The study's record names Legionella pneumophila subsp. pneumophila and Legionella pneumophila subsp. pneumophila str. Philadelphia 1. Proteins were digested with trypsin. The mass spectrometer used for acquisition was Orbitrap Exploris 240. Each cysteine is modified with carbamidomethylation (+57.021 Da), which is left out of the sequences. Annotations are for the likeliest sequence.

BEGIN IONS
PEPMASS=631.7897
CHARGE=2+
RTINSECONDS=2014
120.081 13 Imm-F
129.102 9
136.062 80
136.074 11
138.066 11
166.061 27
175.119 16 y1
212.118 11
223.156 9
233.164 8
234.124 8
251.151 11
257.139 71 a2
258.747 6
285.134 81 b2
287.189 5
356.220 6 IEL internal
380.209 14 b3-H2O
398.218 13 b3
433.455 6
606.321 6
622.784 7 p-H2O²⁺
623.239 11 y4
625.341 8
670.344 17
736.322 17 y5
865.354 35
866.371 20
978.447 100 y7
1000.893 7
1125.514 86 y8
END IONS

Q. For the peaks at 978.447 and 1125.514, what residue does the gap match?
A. Observed 147.067, residue mass 147.068, matched to phenylalanine (F).

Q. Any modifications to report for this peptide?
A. No modification to report.

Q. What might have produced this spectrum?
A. HFIELCCQR (confidence 0.99)